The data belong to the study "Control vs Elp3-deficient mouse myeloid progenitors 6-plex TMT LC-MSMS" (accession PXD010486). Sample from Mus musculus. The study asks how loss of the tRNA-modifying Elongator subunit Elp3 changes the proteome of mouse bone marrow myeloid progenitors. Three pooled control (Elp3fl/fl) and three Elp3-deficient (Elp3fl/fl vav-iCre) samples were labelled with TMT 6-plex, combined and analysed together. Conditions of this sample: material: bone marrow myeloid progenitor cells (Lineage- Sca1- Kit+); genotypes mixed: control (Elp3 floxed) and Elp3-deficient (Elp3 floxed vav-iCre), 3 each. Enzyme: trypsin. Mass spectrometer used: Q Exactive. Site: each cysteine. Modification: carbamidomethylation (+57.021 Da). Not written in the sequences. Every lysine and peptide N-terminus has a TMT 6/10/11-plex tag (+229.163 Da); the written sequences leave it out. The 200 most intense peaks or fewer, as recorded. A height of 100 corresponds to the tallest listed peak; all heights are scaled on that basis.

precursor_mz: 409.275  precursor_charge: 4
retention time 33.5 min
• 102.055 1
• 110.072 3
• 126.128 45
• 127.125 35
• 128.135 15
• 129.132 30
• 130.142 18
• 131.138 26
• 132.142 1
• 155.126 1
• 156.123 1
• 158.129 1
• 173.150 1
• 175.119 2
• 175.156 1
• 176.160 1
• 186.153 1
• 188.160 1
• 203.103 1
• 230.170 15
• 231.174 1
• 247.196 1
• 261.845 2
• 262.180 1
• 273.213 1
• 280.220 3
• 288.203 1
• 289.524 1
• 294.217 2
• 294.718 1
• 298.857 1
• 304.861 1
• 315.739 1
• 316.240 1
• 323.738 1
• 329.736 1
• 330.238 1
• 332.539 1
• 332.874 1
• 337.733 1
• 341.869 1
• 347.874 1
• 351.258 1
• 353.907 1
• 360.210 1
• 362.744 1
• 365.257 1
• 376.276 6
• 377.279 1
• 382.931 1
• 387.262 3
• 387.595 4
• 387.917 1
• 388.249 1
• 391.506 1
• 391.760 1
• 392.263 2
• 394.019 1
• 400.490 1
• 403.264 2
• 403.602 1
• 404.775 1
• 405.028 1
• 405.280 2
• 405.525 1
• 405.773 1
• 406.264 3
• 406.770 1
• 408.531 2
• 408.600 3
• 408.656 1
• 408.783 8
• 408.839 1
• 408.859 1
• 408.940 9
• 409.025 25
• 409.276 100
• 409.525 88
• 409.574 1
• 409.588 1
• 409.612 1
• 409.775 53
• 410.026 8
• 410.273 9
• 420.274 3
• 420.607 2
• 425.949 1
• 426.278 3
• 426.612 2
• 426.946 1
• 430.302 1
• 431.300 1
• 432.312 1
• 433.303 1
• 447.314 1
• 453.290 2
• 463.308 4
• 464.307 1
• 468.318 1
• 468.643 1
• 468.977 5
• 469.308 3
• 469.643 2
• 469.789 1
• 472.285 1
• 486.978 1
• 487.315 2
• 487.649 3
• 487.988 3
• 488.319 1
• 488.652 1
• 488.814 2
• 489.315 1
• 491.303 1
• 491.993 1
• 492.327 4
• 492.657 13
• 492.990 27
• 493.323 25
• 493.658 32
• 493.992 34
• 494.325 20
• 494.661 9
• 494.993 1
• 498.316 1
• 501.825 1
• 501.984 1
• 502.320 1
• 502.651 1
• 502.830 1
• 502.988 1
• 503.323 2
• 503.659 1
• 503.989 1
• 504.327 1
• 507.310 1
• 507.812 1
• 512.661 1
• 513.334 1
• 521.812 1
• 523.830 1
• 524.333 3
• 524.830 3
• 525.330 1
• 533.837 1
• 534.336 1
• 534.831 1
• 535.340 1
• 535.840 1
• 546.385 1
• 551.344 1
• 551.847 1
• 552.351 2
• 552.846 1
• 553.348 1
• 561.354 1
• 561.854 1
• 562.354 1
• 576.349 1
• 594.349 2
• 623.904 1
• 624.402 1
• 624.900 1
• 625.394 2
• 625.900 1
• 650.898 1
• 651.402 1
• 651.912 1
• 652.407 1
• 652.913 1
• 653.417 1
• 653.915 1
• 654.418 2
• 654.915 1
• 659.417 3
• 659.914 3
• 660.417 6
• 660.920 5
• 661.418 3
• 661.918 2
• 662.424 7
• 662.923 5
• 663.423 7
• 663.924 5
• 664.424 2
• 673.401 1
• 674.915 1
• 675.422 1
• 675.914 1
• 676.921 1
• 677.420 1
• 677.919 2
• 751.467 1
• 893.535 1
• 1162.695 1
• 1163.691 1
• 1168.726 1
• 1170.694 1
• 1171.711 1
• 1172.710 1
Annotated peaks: {"376.28": "y1 +K", "491.30": "y2 +D", "453.29": "y4^2 +GK", "488.81": "y5^2 +A", "524.33": "y6^2 +A", "294.22": "b1^2 +K", "329.74": "b2^2 +A", "365.26": "b3^2 +A", "420.27": "b6^3 +GKD", "404.78": "precursor-H2O^4", "409.28": "precursor^4", "230.17": "intact tag", "126.13": "reporter", "127.13": "reporter", "128.14": "reporter", "129.13": "reporter", "130.14": "reporter", "131.14": "reporter", "132.14": "reporter iso1", "231.17": "intact tag iso1", "294.72": "b1^2 iso1", "330.24": "b2^2 iso1", "377.28": "y1 iso1", "409.53": "precursor^4 iso1", "420.61": "b6^3 iso1", "489.32": "y5^2 iso1", "524.83": "y6^2 iso1", "525.33": "y6^2 iso2"}
Match: KAAGKDK - 90%
Chemical formula: C62[13C]16H136N14[15N]4O18 | Calculated monoisotopic mass: 1633.0698 Da | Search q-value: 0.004 | Organism: Mus musculus | Precursor neutral mass: 1633.071 Da